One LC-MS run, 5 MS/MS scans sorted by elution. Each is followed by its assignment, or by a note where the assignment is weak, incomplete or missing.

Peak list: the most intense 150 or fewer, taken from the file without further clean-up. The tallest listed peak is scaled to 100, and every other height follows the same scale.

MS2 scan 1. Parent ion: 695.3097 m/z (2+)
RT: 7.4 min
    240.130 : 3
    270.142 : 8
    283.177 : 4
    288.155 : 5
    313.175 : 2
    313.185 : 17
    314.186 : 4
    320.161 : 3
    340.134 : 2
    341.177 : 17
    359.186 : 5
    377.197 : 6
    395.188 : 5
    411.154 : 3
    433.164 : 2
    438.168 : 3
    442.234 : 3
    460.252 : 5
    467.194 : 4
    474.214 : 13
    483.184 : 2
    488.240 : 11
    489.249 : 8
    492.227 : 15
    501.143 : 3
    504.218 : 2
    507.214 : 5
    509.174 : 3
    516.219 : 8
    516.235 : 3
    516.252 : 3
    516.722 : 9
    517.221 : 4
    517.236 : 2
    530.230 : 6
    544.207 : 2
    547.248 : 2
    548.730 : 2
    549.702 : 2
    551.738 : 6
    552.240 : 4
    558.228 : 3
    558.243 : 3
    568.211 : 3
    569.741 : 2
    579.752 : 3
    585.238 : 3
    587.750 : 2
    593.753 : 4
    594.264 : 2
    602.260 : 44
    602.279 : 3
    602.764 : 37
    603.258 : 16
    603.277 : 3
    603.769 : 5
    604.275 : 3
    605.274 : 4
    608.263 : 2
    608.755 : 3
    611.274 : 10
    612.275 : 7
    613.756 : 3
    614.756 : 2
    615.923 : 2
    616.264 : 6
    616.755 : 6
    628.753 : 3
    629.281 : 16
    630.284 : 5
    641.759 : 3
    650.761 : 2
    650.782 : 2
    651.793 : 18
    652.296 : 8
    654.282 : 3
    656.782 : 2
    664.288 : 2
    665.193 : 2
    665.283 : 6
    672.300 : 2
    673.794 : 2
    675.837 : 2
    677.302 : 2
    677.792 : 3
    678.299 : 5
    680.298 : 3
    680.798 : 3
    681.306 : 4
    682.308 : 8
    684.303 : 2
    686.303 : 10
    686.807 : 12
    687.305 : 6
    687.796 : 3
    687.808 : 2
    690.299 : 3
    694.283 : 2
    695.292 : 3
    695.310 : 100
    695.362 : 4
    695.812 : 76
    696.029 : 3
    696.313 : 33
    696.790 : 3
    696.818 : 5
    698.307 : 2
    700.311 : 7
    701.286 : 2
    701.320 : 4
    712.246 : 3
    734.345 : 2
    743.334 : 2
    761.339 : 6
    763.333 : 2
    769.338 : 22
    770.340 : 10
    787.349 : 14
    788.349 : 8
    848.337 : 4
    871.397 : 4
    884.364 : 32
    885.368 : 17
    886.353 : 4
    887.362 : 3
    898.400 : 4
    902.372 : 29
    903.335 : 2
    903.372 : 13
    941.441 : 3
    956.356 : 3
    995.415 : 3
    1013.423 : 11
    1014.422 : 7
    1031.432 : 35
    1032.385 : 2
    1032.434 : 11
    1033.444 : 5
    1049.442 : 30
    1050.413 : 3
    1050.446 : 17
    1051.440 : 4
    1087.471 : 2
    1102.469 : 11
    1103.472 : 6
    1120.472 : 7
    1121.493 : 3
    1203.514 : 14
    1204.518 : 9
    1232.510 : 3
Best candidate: SVTAFDS[-18.0106]AHDTEK - 0.55; or SVTAFD[-18.0106]SAHDTEK - 0.25
Fragment matches, assuming the first:
  270.142 b(3)-H2O
  288.155 b(3)
  341.177 b(4)-H2O
  359.186 b(4)
  377.197 y(3)
  474.214 y(4)-H2O
  488.240 b(5)-H2O
  492.227 y(4)
  507.214 b(10)++
  516.219 y(9)++
  516.722 y(9)++ isotope
  517.221 y(9)++ 2nd isotope
  548.730 b(11)-H2O++
  551.738 y(10)++
  552.240 y(10)++ isotope
  593.753 y(11)-NH3++
  602.260 y(11)++
  602.764 y(11)++ isotope
  611.274 y(5)-H2O
  612.275 y(5)-H2O isotope
  629.281 y(5)
  630.284 y(5) isotope
  651.793 y(12)++
  652.296 y(12)++ isotope
  682.308 y(6)-H2O
  686.303 parent-H2O++
  686.807 parent-H2O++ isotope
  687.305 parent-H2O++ 2nd isotope
  687.808 parent-H2O++ 3rd isotope
  690.299 b(7)
  695.310 parent++
  695.812 parent++ isotope
  696.313 parent++ 2nd isotope
  696.818 parent++ 3rd isotope
  700.311 y(6)
  701.320 y(6) isotope
  743.334 b(8)-H2O
  761.339 b(8)
  769.338 y(7)
  770.340 y(7) isotope
  884.364 y(8)
  885.368 y(8) isotope
  898.400 b(9)
  995.415 b(10)-H2O
  1013.423 b(10)
  1014.422 b(10) isotope
  1031.432 y(9)
  1032.434 y(9) isotope
  1033.444 y(9) 2nd isotope
  1102.469 y(10)
  1103.472 y(10) isotope
  1203.514 y(11)
  1204.518 y(11) isotope

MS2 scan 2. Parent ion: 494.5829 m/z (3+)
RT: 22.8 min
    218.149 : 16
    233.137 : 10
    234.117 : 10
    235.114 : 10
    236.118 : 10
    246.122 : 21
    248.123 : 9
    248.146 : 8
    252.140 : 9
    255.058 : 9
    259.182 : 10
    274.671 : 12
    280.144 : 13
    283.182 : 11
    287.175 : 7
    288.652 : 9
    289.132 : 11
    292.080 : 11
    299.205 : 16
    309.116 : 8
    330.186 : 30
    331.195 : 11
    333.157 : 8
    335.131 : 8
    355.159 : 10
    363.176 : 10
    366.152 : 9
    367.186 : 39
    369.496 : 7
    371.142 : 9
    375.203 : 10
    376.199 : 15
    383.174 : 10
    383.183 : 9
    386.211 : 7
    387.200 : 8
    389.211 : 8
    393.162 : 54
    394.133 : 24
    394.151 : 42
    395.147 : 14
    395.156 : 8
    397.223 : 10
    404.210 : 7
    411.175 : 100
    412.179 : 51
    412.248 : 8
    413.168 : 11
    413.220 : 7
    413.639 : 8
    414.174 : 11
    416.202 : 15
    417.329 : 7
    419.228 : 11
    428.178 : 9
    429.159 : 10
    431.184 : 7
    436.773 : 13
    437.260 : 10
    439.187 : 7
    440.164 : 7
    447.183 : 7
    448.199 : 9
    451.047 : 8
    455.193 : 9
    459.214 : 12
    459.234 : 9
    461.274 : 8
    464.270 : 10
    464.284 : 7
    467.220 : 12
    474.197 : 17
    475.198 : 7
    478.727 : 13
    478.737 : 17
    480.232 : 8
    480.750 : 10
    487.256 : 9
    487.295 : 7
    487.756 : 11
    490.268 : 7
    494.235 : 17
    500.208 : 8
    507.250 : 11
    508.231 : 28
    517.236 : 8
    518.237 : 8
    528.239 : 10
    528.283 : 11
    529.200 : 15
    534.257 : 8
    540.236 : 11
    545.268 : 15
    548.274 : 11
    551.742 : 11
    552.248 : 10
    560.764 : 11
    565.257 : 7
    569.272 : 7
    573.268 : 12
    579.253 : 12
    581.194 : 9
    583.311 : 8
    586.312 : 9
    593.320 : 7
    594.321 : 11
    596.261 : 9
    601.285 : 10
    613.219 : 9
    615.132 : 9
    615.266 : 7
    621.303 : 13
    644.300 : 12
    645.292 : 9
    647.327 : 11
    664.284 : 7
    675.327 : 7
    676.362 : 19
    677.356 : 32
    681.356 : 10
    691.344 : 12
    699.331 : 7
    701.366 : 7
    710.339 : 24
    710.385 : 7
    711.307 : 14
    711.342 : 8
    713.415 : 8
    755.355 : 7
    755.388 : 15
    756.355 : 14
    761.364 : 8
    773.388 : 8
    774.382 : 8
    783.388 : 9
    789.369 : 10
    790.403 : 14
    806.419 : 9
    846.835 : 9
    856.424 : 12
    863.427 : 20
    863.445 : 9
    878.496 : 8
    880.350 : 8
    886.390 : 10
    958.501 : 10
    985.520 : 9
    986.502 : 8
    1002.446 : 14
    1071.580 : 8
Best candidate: C[+57.0215]LHPLANE[-18.0106]TFVAK - 0.60; or C[+57.0215]LHPLANET[-18.0106]FVAK - 0.25
Fragment matches, assuming the first:
  218.149 y(2)
  246.122 a(2)
  299.205 y(3)-H2O
  383.183 a(3)
  387.200 y(7)-NH3++
  393.162 b(3)-H2O
  411.175 b(3)
  412.179 b(3) isotope
  459.214 b(8)++
  464.284 y(4)
  480.232 a(4)
  487.756 y(9)++
  508.231 b(4)
  593.320 a(5)
  621.303 b(5)
  676.362 y(6)
  773.388 y(7)-NH3
  789.369 b(7)-NH3
  790.403 y(7)
  1071.580 y(10)

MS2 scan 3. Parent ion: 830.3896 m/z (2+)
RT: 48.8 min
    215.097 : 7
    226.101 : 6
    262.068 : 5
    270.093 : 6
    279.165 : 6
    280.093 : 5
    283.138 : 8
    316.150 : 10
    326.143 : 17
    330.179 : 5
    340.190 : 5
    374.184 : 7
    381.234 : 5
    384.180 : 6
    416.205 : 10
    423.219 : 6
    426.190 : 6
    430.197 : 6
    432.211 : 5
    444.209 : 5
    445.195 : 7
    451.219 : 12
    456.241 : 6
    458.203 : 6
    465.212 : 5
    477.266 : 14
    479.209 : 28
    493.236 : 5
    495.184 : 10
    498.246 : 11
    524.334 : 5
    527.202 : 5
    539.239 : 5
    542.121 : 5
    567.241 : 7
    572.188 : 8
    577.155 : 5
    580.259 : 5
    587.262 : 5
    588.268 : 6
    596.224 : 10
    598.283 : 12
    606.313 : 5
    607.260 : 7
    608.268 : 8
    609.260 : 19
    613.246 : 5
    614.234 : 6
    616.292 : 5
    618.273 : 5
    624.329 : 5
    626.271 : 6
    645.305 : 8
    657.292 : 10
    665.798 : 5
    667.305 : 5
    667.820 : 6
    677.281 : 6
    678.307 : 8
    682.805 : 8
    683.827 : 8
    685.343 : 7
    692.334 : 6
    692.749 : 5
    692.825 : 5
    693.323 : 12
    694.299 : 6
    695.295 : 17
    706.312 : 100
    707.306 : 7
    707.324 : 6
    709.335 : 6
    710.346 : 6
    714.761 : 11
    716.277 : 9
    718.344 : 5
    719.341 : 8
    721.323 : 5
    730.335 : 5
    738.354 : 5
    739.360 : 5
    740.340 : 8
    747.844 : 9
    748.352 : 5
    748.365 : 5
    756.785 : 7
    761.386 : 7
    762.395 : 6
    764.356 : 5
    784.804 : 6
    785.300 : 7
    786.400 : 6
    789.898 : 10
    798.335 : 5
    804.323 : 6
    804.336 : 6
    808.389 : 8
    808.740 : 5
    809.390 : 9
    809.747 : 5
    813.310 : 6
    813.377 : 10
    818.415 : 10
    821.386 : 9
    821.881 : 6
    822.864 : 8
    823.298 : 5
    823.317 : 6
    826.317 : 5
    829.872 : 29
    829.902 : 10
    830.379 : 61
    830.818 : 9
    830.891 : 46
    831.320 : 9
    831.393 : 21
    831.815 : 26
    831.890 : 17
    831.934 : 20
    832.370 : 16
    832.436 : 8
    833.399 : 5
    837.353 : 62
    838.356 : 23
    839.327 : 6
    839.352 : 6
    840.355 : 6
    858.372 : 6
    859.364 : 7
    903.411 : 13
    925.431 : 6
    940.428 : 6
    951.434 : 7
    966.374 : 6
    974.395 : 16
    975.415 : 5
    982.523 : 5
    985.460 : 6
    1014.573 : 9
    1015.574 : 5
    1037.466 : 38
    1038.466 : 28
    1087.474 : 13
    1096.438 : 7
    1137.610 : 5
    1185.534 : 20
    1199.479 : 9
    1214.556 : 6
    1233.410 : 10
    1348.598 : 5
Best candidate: SHTPFSQGGHFPTIF - 0.55
Fragment matches:
  279.165 y(2)
  326.143 b(3)
  384.180 b(7)-H2O++
  477.266 y(4)
  493.236 y(9)-H2O++
  606.313 y(5)-H2O
  624.329 y(5)
  657.292 b(6)
  667.820 y(12)++
  682.805 b(13)-NH3++
  709.335 y(13)-H2O++
  718.344 y(13)++
  747.844 b(14)++
  748.352 b(14)++ isotope
  761.386 y(6)
  762.395 y(6) isotope
  818.415 y(7)
  821.386 parent-H2O++
  821.881 parent-H2O++ isotope
  985.460 y(9)-H2O

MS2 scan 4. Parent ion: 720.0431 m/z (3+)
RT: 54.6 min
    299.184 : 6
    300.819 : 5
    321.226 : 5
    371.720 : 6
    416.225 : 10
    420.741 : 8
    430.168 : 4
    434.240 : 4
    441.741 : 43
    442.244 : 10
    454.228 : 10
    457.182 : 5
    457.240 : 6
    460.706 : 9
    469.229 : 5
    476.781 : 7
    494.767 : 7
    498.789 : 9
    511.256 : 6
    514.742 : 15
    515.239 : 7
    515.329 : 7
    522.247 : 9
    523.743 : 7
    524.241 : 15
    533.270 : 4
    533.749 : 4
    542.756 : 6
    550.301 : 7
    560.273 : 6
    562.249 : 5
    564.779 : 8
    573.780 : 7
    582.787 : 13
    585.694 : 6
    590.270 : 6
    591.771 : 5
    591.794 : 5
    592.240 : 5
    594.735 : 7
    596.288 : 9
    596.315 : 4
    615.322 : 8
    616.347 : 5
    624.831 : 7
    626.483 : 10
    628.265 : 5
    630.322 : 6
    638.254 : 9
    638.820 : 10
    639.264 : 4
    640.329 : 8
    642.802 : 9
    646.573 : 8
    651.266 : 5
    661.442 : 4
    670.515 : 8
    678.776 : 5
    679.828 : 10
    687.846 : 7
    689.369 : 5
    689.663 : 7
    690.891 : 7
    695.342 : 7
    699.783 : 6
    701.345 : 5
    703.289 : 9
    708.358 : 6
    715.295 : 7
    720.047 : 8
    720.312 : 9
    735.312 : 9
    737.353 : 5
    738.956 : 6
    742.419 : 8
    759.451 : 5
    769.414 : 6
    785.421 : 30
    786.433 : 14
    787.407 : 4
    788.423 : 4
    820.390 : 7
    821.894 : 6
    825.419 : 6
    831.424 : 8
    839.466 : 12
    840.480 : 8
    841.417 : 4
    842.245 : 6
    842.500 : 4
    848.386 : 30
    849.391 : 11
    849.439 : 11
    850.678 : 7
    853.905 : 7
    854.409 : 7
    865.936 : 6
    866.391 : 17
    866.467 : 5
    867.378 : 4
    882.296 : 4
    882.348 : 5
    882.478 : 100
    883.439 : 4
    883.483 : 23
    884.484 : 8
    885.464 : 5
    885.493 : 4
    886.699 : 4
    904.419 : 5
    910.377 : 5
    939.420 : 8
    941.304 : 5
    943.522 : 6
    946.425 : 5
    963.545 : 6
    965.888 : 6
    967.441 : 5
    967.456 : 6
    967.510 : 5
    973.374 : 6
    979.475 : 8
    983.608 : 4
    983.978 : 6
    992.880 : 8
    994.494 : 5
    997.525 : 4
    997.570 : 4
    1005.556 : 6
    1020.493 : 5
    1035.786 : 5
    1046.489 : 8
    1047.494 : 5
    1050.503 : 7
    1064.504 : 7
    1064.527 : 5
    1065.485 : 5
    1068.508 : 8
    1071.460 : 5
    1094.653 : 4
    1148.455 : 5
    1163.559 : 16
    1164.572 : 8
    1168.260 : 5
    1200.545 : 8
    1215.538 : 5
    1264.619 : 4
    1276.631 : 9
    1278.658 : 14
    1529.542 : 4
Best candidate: EPEHYPLPTVLPPLC[+57.0215]PK[+43.0058]K - 0.30; or EPEHYPLPTVLPPLC[+57.0215]PKK[+43.0058] - 0.05
Fragment matches, assuming the first:
  430.168 internal EHY
  441.741 y(7)++
  442.244 y(7)++ isotope
  511.256 internal HYPL
  523.743 b(9)-H2O++
  638.254 b(5)-H2O
  638.820 b(11)++
  735.312 b(6)-H2O
  737.353 internal PEHYPL
  785.421 y(6)
  848.386 b(7)-H2O
  849.391 b(7)-H2O isotope
  866.391 b(7)
  882.478 y(7)
  883.483 y(7) isotope
  884.484 y(7) 2nd isotope
  885.493 y(7) 3rd isotope
  1046.489 b(9)-H2O
  1047.494 b(9)-H2O isotope
  1064.504 b(9)
  1163.559 b(10)
  1164.572 b(10) isotope
  1276.631 b(11)

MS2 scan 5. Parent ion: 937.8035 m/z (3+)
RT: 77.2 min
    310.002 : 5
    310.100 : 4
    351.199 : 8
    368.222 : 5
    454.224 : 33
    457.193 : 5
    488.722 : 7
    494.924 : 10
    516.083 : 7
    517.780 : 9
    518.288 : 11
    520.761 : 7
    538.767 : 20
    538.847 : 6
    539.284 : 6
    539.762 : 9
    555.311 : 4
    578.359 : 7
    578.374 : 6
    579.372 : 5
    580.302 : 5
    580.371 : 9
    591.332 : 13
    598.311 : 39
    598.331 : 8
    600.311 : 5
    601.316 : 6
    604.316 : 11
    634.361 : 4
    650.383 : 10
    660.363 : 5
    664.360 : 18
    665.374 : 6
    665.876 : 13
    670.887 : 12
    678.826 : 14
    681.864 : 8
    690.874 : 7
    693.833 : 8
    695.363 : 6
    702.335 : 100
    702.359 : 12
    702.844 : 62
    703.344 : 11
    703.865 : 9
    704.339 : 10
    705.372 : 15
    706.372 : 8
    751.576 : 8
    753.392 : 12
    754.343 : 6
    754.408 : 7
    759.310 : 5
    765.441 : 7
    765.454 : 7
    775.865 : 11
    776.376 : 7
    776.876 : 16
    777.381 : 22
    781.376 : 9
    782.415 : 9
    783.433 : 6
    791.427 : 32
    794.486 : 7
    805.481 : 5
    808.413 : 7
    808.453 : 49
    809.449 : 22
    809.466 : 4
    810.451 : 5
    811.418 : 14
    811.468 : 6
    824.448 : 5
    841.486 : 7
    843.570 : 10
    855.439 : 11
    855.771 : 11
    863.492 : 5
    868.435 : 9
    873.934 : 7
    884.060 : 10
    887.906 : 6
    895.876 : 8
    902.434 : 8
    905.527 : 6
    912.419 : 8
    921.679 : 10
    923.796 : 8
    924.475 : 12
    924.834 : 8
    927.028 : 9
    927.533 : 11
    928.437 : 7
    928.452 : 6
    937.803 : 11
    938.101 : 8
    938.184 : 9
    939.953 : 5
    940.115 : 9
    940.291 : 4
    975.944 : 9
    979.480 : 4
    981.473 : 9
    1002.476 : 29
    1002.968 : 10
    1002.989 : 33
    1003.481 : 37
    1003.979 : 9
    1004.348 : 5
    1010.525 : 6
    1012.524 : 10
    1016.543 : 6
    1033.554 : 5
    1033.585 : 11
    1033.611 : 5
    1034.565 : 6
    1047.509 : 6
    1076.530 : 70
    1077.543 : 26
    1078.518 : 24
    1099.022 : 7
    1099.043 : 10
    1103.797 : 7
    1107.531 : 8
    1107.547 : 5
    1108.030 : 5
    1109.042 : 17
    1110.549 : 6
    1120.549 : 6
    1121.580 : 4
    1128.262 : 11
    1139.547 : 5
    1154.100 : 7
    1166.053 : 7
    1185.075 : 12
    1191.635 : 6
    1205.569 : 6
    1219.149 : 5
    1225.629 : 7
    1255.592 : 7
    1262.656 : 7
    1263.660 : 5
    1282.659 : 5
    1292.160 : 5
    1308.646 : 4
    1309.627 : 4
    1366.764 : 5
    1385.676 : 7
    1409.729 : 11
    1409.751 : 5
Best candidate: TEPVK[+43.0058]PIPQLDFPTEPLDC[+57.0215]LTTTR - 0.20; or [+43.0058]-TEPVKPIPQLDFPTEPLDC[+57.0215]LTTTR - 0.15
Fragment matches, assuming the first:
  368.222 internal PVK[+43.0058]
  454.224 internal PQLD
  538.767 y(9)++
  578.359 internal PVK[+43.0058]PI
  580.302 b(5)-H2O
  591.332 y(5)
  598.311 b(5)
  664.360 internal PIPQLD
  693.833 y(12)-NH3++
  695.363 b(6)
  702.335 y(12)++
  753.392 b(13)++
  775.865 y(13)++
  791.427 b(7)-NH3
  808.453 b(7)
  868.435 b(15)++
  937.803 parent+++
  979.480 y(8)
  1002.476 y(17)++
  1033.554 b(9)
  1034.565 b(9) isotope
  1076.530 y(9)
  1077.543 y(9) isotope
  1099.043 y(19)-NH3++
  1107.547 y(19)++
  1205.569 y(10)

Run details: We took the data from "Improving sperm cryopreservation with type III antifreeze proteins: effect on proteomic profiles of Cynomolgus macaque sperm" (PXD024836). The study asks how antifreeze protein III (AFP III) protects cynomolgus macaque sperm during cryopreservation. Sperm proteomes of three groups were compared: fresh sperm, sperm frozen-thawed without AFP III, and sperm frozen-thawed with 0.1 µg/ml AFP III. Recorded for this sample: organism: Macaca fascicularis; material: sperm. Peptides were generated by digestion with trypsin. Measurements were performed with timsTOF Pro as the instrument.